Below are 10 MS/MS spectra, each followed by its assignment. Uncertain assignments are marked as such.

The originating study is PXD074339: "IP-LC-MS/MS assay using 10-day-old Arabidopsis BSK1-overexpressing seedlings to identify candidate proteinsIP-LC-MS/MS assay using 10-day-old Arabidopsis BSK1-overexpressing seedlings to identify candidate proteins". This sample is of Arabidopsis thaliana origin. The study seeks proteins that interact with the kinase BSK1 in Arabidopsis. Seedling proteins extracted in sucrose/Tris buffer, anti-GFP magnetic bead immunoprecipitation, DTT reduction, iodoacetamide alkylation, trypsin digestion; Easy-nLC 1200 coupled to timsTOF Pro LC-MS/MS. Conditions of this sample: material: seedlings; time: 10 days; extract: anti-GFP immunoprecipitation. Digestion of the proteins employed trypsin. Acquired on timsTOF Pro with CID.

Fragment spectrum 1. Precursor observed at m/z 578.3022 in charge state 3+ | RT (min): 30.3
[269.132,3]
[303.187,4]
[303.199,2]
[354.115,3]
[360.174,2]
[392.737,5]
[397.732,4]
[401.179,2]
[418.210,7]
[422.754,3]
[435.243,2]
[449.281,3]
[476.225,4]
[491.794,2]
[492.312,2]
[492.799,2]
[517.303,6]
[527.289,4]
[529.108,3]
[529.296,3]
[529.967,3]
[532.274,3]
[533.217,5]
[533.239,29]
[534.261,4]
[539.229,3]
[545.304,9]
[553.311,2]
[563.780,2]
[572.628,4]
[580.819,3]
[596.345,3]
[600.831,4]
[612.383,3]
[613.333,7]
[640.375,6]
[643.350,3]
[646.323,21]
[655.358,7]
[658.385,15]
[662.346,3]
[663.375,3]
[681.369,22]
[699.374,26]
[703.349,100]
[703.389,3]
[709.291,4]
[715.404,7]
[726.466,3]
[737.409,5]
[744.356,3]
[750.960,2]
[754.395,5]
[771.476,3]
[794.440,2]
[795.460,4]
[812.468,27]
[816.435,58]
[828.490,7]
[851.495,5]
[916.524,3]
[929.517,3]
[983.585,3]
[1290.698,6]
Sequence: [+57.0215]-AMKVDTTILGLDDQR (confidence 65%); alternatively AM[+57.0215]KVDTTILGLDDQR (confidence 5%)
Localization is not certain.
Assignments, taking the likeliest candidate:
[269.132,3] [unknown]
[303.187,4] [unknown]
[303.199,2] [unknown]
[354.115,3] [unknown]
[360.174,2] [unknown]
[392.737,5] [unknown]
[397.732,4] [unknown]
[401.179,2] [y3-NH3+]
[418.210,7] [y3+]
[422.754,3] [unknown]
[435.243,2] [unknown]
[449.281,3] [unknown]
[476.225,4] [unknown]
[491.794,2] [unknown]
[492.312,2] [unknown]
[492.799,2] [unknown]
[517.303,6] [unknown]
[527.289,4] [unknown]
[529.108,3] [unknown]
[529.296,3] [unknown]
[529.967,3] [unknown]
[532.274,3] [unknown]
[533.217,5] [unknown]
[533.239,29] [y4+]
[534.261,4] [unknown]
[539.229,3] [unknown]
[545.304,9] [unknown]
[553.311,2] [unknown]
[563.780,2] [unknown]
[572.628,4] [precursor-NH3+++]
[580.819,3] [unknown]
[596.345,3] [unknown]
[600.831,4] [unknown]
[612.383,3] [unknown]
[613.333,7] [unknown]
[640.375,6] [unknown]
[643.350,3] [unknown]
[646.323,21] [y5+]
[655.358,7] [unknown]
[658.385,15] [unknown]
[662.346,3] [unknown]
[663.375,3] [unknown]
[681.369,22] [unknown]
[699.374,26] [unknown]
[703.349,100] [b6+]
[703.389,3] [unknown]
[709.291,4] [unknown]
[715.404,7] [unknown]
[726.466,3] [unknown]
[737.409,5] [y13++]
[744.356,3] [unknown]
[750.960,2] [unknown]
[754.395,5] [unknown]
[771.476,3] [unknown]
[794.440,2] [unknown]
[795.460,4] [unknown]
[812.468,27] [unknown]
[816.435,58] [y7+]
[828.490,7] [unknown]
[851.495,5] [unknown]
[916.524,3] [unknown]
[929.517,3] [y8+]
[983.585,3] [unknown]
[1290.698,6] [unknown]

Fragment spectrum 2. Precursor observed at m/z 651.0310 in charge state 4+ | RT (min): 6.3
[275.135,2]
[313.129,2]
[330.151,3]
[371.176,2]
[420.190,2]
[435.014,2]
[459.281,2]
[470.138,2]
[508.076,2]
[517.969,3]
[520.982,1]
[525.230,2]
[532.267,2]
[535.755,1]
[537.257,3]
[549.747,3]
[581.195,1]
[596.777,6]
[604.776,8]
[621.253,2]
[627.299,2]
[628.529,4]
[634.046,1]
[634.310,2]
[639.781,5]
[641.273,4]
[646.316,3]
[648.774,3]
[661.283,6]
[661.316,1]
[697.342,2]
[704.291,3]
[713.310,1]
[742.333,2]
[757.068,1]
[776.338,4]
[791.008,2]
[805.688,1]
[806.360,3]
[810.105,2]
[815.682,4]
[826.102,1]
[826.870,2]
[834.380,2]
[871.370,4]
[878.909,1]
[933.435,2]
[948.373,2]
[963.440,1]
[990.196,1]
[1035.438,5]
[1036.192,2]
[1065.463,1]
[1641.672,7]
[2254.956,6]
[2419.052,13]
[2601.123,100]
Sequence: SVC[+57.0215]K[+57.0215]EHYHHAC[+57.0215]KGEC[+57.0215]EYHGR (confidence 10%); alternatively SVC[+57.0215]KEHYH[+57.0215]HAC[+57.0215]KGEC[+57.0215]EYHGR (confidence 10%); alternatively [+57.0215]-SVC[+57.0215]KEHYHHAC[+57.0215]KGEC[+57.0215]EYHGR (confidence 10%); alternatively SVC[+57.0215]KEHYHHAC[+57.0215]K[+57.0215]GEC[+57.0215]EYHGR (confidence 5%)
Localization is not certain.
Assignments, taking the likeliest candidate:
[275.135,2] [unknown]
[313.129,2] [unknown]
[330.151,3] [unknown]
[371.176,2] [unknown]
[420.190,2] [unknown]
[435.014,2] [unknown]
[459.281,2] [unknown]
[470.138,2] [unknown]
[508.076,2] [unknown]
[517.969,3] [unknown]
[520.982,1] [unknown]
[525.230,2] [unknown]
[532.267,2] [y4+]
[535.755,1] [unknown]
[537.257,3] [unknown]
[549.747,3] [b8++]
[581.195,1] [unknown]
[596.777,6] [unknown]
[604.776,8] [unknown]
[621.253,2] [unknown]
[627.299,2] [unknown]
[628.529,4] [unknown]
[634.046,1] [unknown]
[634.310,2] [unknown]
[639.781,5] [unknown]
[641.273,4] [unknown]
[646.316,3] [unknown]
[648.774,3] [unknown]
[661.283,6] [unknown]
[661.316,1] [y5+]
[697.342,2] [unknown]
[704.291,3] [unknown]
[713.310,1] [unknown]
[742.333,2] [unknown]
[757.068,1] [unknown]
[776.338,4] [unknown]
[791.008,2] [unknown]
[805.688,1] [y18+++]
[806.360,3] [unknown]
[810.105,2] [unknown]
[815.682,4] [unknown]
[826.102,1] [unknown]
[826.870,2] [unknown]
[834.380,2] [unknown]
[871.370,4] [unknown]
[878.909,1] [unknown]
[933.435,2] [unknown]
[948.373,2] [unknown]
[963.440,1] [unknown]
[990.196,1] [unknown]
[1035.438,5] [b16++]
[1036.192,2] [unknown]
[1065.463,1] [unknown]
[1641.672,7] [unknown]
[2254.956,6] [y17+]
[2419.052,13] [unknown]
[2601.123,100] [precursor+]

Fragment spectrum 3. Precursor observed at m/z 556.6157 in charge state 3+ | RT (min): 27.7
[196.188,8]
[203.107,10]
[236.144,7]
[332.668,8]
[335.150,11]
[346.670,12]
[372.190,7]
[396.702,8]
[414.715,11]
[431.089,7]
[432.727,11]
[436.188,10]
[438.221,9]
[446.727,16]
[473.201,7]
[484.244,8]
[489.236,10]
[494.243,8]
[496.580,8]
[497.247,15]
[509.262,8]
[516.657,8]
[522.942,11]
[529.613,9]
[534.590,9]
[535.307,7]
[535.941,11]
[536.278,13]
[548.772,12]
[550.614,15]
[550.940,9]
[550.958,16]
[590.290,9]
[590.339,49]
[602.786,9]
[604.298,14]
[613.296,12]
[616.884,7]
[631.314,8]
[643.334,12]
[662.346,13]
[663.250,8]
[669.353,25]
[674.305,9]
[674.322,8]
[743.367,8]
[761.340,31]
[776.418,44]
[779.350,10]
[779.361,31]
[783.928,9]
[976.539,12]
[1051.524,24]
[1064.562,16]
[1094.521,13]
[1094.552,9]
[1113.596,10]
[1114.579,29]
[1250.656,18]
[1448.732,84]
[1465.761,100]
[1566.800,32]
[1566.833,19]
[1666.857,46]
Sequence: TTQSHHSLWFAQPK (confidence 99%)
Assignments:
[196.188,8] [unknown]
[203.107,10] [b2+]
[236.144,7] [unknown]
[332.668,8] [unknown]
[335.150,11] [unknown]
[346.670,12] [unknown]
[372.190,7] [unknown]
[396.702,8] [unknown]
[414.715,11] [unknown]
[431.089,7] [unknown]
[432.727,11] [unknown]
[436.188,10] [unknown]
[438.221,9] [unknown]
[446.727,16] [b8++]
[473.201,7] [unknown]
[484.244,8] [unknown]
[489.236,10] [unknown]
[494.243,8] [unknown]
[496.580,8] [unknown]
[497.247,15] [unknown]
[509.262,8] [unknown]
[516.657,8] [unknown]
[522.942,11] [y13+++]
[529.613,9] [unknown]
[534.590,9] [unknown]
[535.307,7] [unknown]
[535.941,11] [unknown]
[536.278,13] [unknown]
[548.772,12] [unknown]
[550.614,15] [precursor-H2O+++]
[550.940,9] [precursor-NH3+++]
[550.958,16] [unknown]
[590.290,9] [unknown]
[590.339,49] [y5+]
[602.786,9] [unknown]
[604.298,14] [b10-H2O++]
[613.296,12] [b10++]
[616.884,7] [unknown]
[631.314,8] [unknown]
[643.334,12] [unknown]
[662.346,13] [unknown]
[663.250,8] [unknown]
[669.353,25] [y11++]
[674.305,9] [b6-H2O+]
[674.322,8] [unknown]
[743.367,8] [unknown]
[761.340,31] [b7-H2O+]
[776.418,44] [y6+]
[779.350,10] [b7+]
[779.361,31] [unknown]
[783.928,9] [unknown]
[976.539,12] [y8+]
[1051.524,24] [unknown]
[1064.562,16] [unknown]
[1094.521,13] [unknown]
[1094.552,9] [unknown]
[1113.596,10] [y9+]
[1114.579,29] [unknown]
[1250.656,18] [y10+]
[1448.732,84] [y12-NH3+]
[1465.761,100] [y12+]
[1566.800,32] [y13+]
[1566.833,19] [unknown]
[1666.857,46] [unknown]

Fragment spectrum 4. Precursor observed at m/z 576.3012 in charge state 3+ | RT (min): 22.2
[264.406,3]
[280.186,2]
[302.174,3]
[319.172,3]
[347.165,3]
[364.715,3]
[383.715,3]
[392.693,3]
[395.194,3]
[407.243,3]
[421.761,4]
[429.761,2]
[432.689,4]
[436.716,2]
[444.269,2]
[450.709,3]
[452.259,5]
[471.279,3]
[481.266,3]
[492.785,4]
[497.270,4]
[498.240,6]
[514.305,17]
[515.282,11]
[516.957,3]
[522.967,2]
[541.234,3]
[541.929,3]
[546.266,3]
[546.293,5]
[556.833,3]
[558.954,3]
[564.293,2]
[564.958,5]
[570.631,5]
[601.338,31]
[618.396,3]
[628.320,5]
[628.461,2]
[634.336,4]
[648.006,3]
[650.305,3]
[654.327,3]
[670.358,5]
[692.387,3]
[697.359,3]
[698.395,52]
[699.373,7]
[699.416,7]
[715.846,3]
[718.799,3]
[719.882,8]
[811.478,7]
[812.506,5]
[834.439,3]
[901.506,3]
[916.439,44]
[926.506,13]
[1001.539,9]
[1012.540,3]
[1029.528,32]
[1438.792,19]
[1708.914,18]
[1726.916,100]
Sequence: C[+57.0215]KVNNK[+57.0215]DLPSPIER (confidence 70%)
Assignments:
[264.406,3] [unknown]
[280.186,2] [unknown]
[302.174,3] [unknown]
[319.172,3] [unknown]
[347.165,3] [unknown]
[364.715,3] [unknown]
[383.715,3] [unknown]
[392.693,3] [b6-NH3++]
[395.194,3] [unknown]
[407.243,3] [unknown]
[421.761,4] [unknown]
[429.761,2] [unknown]
[432.689,4] [unknown]
[436.716,2] [unknown]
[444.269,2] [unknown]
[450.709,3] [unknown]
[452.259,5] [unknown]
[471.279,3] [unknown]
[481.266,3] [unknown]
[492.785,4] [unknown]
[497.270,4] [unknown]
[498.240,6] [unknown]
[514.305,17] [y4+]
[515.282,11] [unknown]
[516.957,3] [unknown]
[522.967,2] [y13+++]
[541.234,3] [unknown]
[541.929,3] [unknown]
[546.266,3] [unknown]
[546.293,5] [unknown]
[556.833,3] [unknown]
[558.954,3] [unknown]
[564.293,2] [unknown]
[564.958,5] [unknown]
[570.631,5] [precursor-NH3+++]
[601.338,31] [y5+]
[618.396,3] [unknown]
[628.320,5] [unknown]
[628.461,2] [unknown]
[634.336,4] [unknown]
[648.006,3] [unknown]
[650.305,3] [unknown]
[654.327,3] [unknown]
[670.358,5] [y11++]
[692.387,3] [unknown]
[697.359,3] [unknown]
[698.395,52] [y6+]
[699.373,7] [unknown]
[699.416,7] [unknown]
[715.846,3] [unknown]
[718.799,3] [unknown]
[719.882,8] [unknown]
[811.478,7] [y7+]
[812.506,5] [unknown]
[834.439,3] [unknown]
[901.506,3] [unknown]
[916.439,44] [b7+]
[926.506,13] [y8+]
[1001.539,9] [a8+]
[1012.540,3] [unknown]
[1029.528,32] [b8+]
[1438.792,19] [y12+]
[1708.914,18] [unknown]
[1726.916,100] [precursor+]

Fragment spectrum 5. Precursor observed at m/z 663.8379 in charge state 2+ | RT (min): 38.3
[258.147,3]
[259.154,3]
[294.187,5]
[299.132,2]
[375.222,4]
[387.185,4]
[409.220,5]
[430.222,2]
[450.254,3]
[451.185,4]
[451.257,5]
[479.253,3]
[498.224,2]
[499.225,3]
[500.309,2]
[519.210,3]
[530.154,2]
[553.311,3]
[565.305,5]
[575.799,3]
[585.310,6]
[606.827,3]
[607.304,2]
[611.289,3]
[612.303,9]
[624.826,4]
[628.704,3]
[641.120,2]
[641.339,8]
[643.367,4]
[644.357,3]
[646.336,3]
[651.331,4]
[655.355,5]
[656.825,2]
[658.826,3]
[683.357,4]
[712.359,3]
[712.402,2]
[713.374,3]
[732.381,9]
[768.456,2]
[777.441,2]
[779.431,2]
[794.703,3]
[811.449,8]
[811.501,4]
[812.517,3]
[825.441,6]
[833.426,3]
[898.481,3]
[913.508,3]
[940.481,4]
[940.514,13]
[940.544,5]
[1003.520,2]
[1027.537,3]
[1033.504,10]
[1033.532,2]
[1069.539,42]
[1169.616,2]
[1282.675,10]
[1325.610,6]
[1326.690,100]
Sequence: [+57.0215]-TVEEVFRDFK (confidence 50%)
Assignments:
[258.147,3] [b2+]
[259.154,3] [unknown]
[294.187,5] [y2+]
[299.132,2] [unknown]
[375.222,4] [unknown]
[387.185,4] [b3+]
[409.220,5] [unknown]
[430.222,2] [unknown]
[450.254,3] [unknown]
[451.185,4] [unknown]
[451.257,5] [unknown]
[479.253,3] [unknown]
[498.224,2] [b4-H2O+]
[499.225,3] [unknown]
[500.309,2] [unknown]
[519.210,3] [unknown]
[530.154,2] [unknown]
[553.311,3] [unknown]
[565.305,5] [y4+]
[575.799,3] [y9-H2O++]
[585.310,6] [unknown]
[606.827,3] [unknown]
[607.304,2] [unknown]
[611.289,3] [unknown]
[612.303,9] [unknown]
[624.826,4] [unknown]
[628.704,3] [unknown]
[641.120,2] [unknown]
[641.339,8] [unknown]
[643.367,4] [unknown]
[644.357,3] [unknown]
[646.336,3] [unknown]
[651.331,4] [unknown]
[655.355,5] [unknown]
[656.825,2] [unknown]
[658.826,3] [unknown]
[683.357,4] [unknown]
[712.359,3] [unknown]
[712.402,2] [unknown]
[713.374,3] [unknown]
[732.381,9] [unknown]
[768.456,2] [unknown]
[777.441,2] [unknown]
[779.431,2] [unknown]
[794.703,3] [unknown]
[811.449,8] [y6+]
[811.501,4] [unknown]
[812.517,3] [unknown]
[825.441,6] [unknown]
[833.426,3] [unknown]
[898.481,3] [unknown]
[913.508,3] [unknown]
[940.481,4] [y7+]
[940.514,13] [unknown]
[940.544,5] [unknown]
[1003.520,2] [unknown]
[1027.537,3] [unknown]
[1033.504,10] [b8+]
[1033.532,2] [unknown]
[1069.539,42] [y8+]
[1169.616,2] [unknown]
[1282.675,10] [unknown]
[1325.610,6] [unknown]
[1326.690,100] [unknown]

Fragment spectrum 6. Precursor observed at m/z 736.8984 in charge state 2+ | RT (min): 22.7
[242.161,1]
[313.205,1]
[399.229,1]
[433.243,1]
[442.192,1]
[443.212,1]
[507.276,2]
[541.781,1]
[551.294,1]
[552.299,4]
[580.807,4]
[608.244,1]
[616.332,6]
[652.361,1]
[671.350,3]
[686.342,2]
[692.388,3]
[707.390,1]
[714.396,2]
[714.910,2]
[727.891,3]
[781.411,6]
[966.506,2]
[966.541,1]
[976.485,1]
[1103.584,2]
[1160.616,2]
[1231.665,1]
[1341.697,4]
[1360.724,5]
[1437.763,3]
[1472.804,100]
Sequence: LQAGHK[+57.0215]YC[+57.0215]LLGR (confidence 40%)
Assignments:
[242.161,1] [unknown]
[313.205,1] [unknown]
[399.229,1] [unknown]
[433.243,1] [unknown]
[442.192,1] [unknown]
[443.212,1] [unknown]
[507.276,2] [b5+]
[541.781,1] [unknown]
[551.294,1] [unknown]
[552.299,4] [y8++]
[580.807,4] [y9++]
[608.244,1] [unknown]
[616.332,6] [y10++]
[652.361,1] [unknown]
[671.350,3] [unknown]
[686.342,2] [unknown]
[692.388,3] [b6+]
[707.390,1] [unknown]
[714.396,2] [unknown]
[714.910,2] [unknown]
[727.891,3] [precursor-H2O++]
[781.411,6] [y6+]
[966.506,2] [y7+]
[966.541,1] [unknown]
[976.485,1] [unknown]
[1103.584,2] [y8+]
[1160.616,2] [y9+]
[1231.665,1] [y10+]
[1341.697,4] [unknown]
[1360.724,5] [unknown]
[1437.763,3] [unknown]
[1472.804,100] [precursor+]

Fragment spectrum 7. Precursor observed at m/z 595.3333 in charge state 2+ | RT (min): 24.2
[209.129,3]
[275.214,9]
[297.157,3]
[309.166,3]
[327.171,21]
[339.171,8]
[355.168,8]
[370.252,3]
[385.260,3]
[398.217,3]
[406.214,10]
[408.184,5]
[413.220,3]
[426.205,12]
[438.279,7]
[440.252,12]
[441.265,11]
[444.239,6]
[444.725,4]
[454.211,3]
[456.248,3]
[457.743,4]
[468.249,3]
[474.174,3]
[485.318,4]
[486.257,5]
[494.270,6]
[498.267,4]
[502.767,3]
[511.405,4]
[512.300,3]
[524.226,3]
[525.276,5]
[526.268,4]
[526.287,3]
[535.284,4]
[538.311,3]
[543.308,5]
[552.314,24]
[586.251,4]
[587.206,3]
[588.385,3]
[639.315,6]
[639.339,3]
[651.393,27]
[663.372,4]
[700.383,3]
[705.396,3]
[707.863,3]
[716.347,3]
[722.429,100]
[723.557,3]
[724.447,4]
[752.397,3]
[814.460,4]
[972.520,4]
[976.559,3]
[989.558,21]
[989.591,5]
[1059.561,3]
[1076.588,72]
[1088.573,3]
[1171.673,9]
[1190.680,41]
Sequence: LSN[-17.0265]GIAVNYKK (confidence 65%)
Assignments:
[209.129,3] [unknown]
[275.214,9] [y2+]
[297.157,3] [unknown]
[309.166,3] [unknown]
[327.171,21] [a4+]
[339.171,8] [int N[-17.0265]GIA]
[355.168,8] [b4+]
[370.252,3] [unknown]
[385.260,3] [unknown]
[398.217,3] [unknown]
[406.214,10] [int NYK]
[408.184,5] [unknown]
[413.220,3] [unknown]
[426.205,12] [unknown]
[438.279,7] [y3+]
[440.252,12] [unknown]
[441.265,11] [unknown]
[444.239,6] [unknown]
[444.725,4] [unknown]
[454.211,3] [unknown]
[456.248,3] [unknown]
[457.743,4] [unknown]
[468.249,3] [b5+]
[474.174,3] [unknown]
[485.318,4] [unknown]
[486.257,5] [unknown]
[494.270,6] [unknown]
[498.267,4] [unknown]
[502.767,3] [unknown]
[511.405,4] [unknown]
[512.300,3] [unknown]
[524.226,3] [unknown]
[525.276,5] [unknown]
[526.268,4] [unknown]
[526.287,3] [unknown]
[535.284,4] [y4-NH3+]
[538.311,3] [unknown]
[543.308,5] [unknown]
[552.314,24] [y4+]
[586.251,4] [unknown]
[587.206,3] [unknown]
[588.385,3] [unknown]
[639.315,6] [unknown]
[639.339,3] [unknown]
[651.393,27] [y5+]
[663.372,4] [unknown]
[700.383,3] [unknown]
[705.396,3] [y6-NH3+]
[707.863,3] [unknown]
[716.347,3] [unknown]
[722.429,100] [y6+]
[723.557,3] [unknown]
[724.447,4] [unknown]
[752.397,3] [b8+]
[814.460,4] [unknown]
[972.520,4] [y9-NH3+]
[976.559,3] [unknown]
[989.558,21] [y9+]
[989.591,5] [unknown]
[1059.561,3] [y10-NH3+]
[1076.588,72] [y10+]
[1088.573,3] [unknown]
[1171.673,9] [unknown]
[1190.680,41] [unknown]

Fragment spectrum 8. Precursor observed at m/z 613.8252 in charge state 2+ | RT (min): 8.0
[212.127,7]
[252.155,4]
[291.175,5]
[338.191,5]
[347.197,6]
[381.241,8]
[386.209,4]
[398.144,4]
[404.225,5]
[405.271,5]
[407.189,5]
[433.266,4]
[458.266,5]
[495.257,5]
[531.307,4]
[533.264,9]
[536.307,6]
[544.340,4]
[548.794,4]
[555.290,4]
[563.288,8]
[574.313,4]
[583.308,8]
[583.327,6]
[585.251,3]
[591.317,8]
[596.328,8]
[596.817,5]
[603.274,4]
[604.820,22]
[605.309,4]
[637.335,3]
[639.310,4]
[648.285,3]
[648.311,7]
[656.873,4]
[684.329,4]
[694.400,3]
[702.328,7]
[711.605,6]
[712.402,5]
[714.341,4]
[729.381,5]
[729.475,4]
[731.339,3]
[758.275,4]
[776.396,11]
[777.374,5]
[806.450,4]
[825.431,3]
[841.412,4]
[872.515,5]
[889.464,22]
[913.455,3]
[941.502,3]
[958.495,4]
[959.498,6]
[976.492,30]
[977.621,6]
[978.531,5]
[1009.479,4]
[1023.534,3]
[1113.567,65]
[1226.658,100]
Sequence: LHSIKDE[+57.0215]EAK (confidence 55%); alternatively LHSIKDEE[+57.0215]AK (confidence 15%)
Localization is not certain.
Assignments, taking the likeliest candidate:
[212.127,7] [unknown]
[252.155,4] [unknown]
[291.175,5] [unknown]
[338.191,5] [b3+]
[347.197,6] [y3+]
[381.241,8] [unknown]
[386.209,4] [unknown]
[398.144,4] [unknown]
[404.225,5] [unknown]
[405.271,5] [unknown]
[407.189,5] [unknown]
[433.266,4] [b4-H2O+]
[458.266,5] [unknown]
[495.257,5] [unknown]
[531.307,4] [unknown]
[533.264,9] [y4+]
[536.307,6] [unknown]
[544.340,4] [unknown]
[548.794,4] [unknown]
[555.290,4] [unknown]
[563.288,8] [unknown]
[574.313,4] [unknown]
[583.308,8] [unknown]
[583.327,6] [unknown]
[585.251,3] [unknown]
[591.317,8] [unknown]
[596.328,8] [unknown]
[596.817,5] [unknown]
[603.274,4] [unknown]
[604.820,22] [precursor-H2O++]
[605.309,4] [precursor-NH3++]
[637.335,3] [unknown]
[639.310,4] [unknown]
[648.285,3] [y5+]
[648.311,7] [unknown]
[656.873,4] [unknown]
[684.329,4] [unknown]
[694.400,3] [b6+]
[702.328,7] [unknown]
[711.605,6] [unknown]
[712.402,5] [unknown]
[714.341,4] [unknown]
[729.381,5] [unknown]
[729.475,4] [unknown]
[731.339,3] [unknown]
[758.275,4] [unknown]
[776.396,11] [y6+]
[777.374,5] [unknown]
[806.450,4] [unknown]
[825.431,3] [unknown]
[841.412,4] [unknown]
[872.515,5] [unknown]
[889.464,22] [y7+]
[913.455,3] [unknown]
[941.502,3] [unknown]
[958.495,4] [y8-H2O+]
[959.498,6] [unknown]
[976.492,30] [y8+]
[977.621,6] [unknown]
[978.531,5] [unknown]
[1009.479,4] [b8+]
[1023.534,3] [unknown]
[1113.567,65] [y9+]
[1226.658,100] [unknown]

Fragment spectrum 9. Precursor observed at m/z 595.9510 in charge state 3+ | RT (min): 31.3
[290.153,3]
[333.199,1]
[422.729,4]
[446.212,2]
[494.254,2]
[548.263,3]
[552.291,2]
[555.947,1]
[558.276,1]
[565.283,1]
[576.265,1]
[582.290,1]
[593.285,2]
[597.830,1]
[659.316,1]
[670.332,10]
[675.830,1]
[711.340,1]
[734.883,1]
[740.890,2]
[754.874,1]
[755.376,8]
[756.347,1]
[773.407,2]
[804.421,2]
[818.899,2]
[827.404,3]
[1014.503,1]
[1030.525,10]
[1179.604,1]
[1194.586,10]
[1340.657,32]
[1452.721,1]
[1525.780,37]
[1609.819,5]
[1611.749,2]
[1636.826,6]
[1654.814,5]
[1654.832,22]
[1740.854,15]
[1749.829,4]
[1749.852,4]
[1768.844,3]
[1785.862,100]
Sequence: [+57.0215]-MEKFYWAPTREDR (confidence 45%); alternatively ME[+57.0215]KFYWAPTREDR (confidence 20%); alternatively M[+57.0215]EKFYWAPTREDR (confidence 5%)
Localization is not certain.
Assignments, taking the likeliest candidate:
[290.153,3] [y2+]
[333.199,1] [unknown]
[422.729,4] [y7++]
[446.212,2] [b3+]
[494.254,2] [unknown]
[548.263,3] [unknown]
[552.291,2] [unknown]
[555.947,1] [unknown]
[558.276,1] [y4-NH3+]
[565.283,1] [unknown]
[576.265,1] [b4-NH3+]
[582.290,1] [unknown]
[593.285,2] [b4+]
[597.830,1] [unknown]
[659.316,1] [y5-NH3+]
[670.332,10] [unknown]
[675.830,1] [b10-NH3++]
[711.340,1] [unknown]
[734.883,1] [y11++]
[740.890,2] [unknown]
[754.874,1] [unknown]
[755.376,8] [unknown]
[756.347,1] [b5+]
[773.407,2] [y6+]
[804.421,2] [unknown]
[818.899,2] [unknown]
[827.404,3] [y7-NH3+]
[1014.503,1] [unknown]
[1030.525,10] [y8+]
[1179.604,1] [unknown]
[1194.586,10] [unknown]
[1340.657,32] [y10+]
[1452.721,1] [unknown]
[1525.780,37] [unknown]
[1609.819,5] [unknown]
[1611.749,2] [b12+]
[1636.826,6] [unknown]
[1654.814,5] [unknown]
[1654.832,22] [unknown]
[1740.854,15] [unknown]
[1749.829,4] [unknown]
[1749.852,4] [unknown]
[1768.844,3] [unknown]
[1785.862,100] [precursor+]

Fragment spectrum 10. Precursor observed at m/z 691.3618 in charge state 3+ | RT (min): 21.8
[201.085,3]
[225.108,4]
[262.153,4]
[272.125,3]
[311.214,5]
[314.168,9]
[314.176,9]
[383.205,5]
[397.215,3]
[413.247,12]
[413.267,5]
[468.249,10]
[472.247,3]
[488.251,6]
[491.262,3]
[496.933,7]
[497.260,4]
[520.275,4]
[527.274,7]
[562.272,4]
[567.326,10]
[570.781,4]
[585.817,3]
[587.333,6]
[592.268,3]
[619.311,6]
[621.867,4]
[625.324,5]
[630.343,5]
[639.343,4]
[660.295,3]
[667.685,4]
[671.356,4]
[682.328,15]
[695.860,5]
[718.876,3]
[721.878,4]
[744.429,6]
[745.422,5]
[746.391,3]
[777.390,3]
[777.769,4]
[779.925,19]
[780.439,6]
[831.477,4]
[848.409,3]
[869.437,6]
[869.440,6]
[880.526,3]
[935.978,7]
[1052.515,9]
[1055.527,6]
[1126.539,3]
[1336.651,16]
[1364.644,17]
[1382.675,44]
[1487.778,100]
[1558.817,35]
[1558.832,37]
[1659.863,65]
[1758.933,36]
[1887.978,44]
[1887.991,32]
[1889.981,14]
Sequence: AIEVTAPGGGSLNKK[+57.0215]ENSSR (confidence 35%)
Assignments:
[201.085,3] [unknown]
[225.108,4] [unknown]
[262.153,4] [y2+]
[272.125,3] [unknown]
[311.214,5] [unknown]
[314.168,9] [b3+]
[314.176,9] [unknown]
[383.205,5] [unknown]
[397.215,3] [unknown]
[413.247,12] [b4+]
[413.267,5] [unknown]
[468.249,10] [unknown]
[472.247,3] [unknown]
[488.251,6] [unknown]
[491.262,3] [unknown]
[496.933,7] [unknown]
[497.260,4] [unknown]
[520.275,4] [unknown]
[527.274,7] [unknown]
[562.272,4] [unknown]
[567.326,10] [b6-H2O+]
[570.781,4] [unknown]
[585.817,3] [unknown]
[587.333,6] [unknown]
[592.268,3] [y5+]
[619.311,6] [unknown]
[621.867,4] [unknown]
[625.324,5] [unknown]
[630.343,5] [unknown]
[639.343,4] [b14-H2O++]
[660.295,3] [unknown]
[667.685,4] [unknown]
[671.356,4] [unknown]
[682.328,15] [unknown]
[695.860,5] [y13++]
[718.876,3] [unknown]
[721.878,4] [unknown]
[744.429,6] [unknown]
[745.422,5] [unknown]
[746.391,3] [unknown]
[777.390,3] [y6+]
[777.769,4] [unknown]
[779.925,19] [y15++]
[780.439,6] [unknown]
[831.477,4] [unknown]
[848.409,3] [unknown]
[869.437,6] [unknown]
[869.440,6] [unknown]
[880.526,3] [unknown]
[935.978,7] [y18-NH3++]
[1052.515,9] [unknown]
[1055.527,6] [unknown]
[1126.539,3] [unknown]
[1336.651,16] [unknown]
[1364.644,17] [unknown]
[1382.675,44] [unknown]
[1487.778,100] [y14+]
[1558.817,35] [y15+]
[1558.832,37] [unknown]
[1659.863,65] [y16+]
[1758.933,36] [y17+]
[1887.978,44] [y18+]
[1887.991,32] [unknown]
[1889.981,14] [unknown]